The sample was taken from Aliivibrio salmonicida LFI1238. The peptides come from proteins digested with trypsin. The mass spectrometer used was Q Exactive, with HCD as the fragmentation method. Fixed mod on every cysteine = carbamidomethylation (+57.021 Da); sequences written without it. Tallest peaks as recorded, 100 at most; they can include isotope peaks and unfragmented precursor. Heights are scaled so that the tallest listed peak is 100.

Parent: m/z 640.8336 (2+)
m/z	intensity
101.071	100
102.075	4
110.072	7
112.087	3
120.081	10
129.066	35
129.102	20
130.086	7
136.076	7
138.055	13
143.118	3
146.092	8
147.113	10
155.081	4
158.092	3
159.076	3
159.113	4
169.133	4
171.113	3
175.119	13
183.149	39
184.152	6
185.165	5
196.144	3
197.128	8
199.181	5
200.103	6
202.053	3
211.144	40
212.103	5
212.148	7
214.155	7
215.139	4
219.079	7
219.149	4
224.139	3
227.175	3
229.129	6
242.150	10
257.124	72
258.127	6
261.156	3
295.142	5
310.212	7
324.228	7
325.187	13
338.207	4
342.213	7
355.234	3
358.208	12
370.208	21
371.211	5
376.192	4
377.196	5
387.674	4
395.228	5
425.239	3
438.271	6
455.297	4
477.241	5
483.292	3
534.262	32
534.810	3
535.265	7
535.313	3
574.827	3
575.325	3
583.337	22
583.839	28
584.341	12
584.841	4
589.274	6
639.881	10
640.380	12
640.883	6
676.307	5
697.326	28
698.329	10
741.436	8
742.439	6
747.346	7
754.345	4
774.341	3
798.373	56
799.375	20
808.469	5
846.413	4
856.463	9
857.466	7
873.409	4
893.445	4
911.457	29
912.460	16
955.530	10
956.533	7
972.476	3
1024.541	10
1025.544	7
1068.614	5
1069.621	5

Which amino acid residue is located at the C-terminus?
Arginine (R).

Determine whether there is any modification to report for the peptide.
Modifications to report: none.

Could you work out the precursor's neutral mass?
M = (m/z − 1.00728) × 2 = 1279.653 Da.

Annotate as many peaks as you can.
101.071 a2, 102.075 a2 M+1, 112.087 imm. R-NH3, 129.066 b2, 136.076 imm. Y, 158.092 y1-NH3, 159.076 int(GT), 175.119 y1, 197.128 int(LT-H2O), 199.181 int(LL-CO), 200.103 int(AQ), 214.155 int(QL-CO), 215.139 int(LT), 227.175 int(LL), 229.129 a3, 242.150 int(QL), 257.124 b3, 258.127 b3 M+1, 342.213 a4, 355.234 int(QLL), 370.208 b4, 371.211 b4 M+1, 376.192 y3, 455.297 a5, 477.241 y4, 483.292 b5, 534.262 y5, 535.265 y5 M+1, 697.326 y6, 698.329 y6 M+1, 798.373 y7, 799.375 y7 M+1, 893.445 y8-H2O, 911.457 y8, 912.460 y8 M+1, 1024.541 y9, 1025.544 y9 M+1

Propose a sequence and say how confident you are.
GAQLLTYGTNSR
Match confidence: firm

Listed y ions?
y1, y3, y4, y5, y6, y7, y8 and y9.

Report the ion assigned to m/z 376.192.
m/z 376.192 is y3: the last 3 residues (NSR), charge 1+.

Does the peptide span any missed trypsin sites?
Zero.

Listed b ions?
b2, b3, b4 and b5.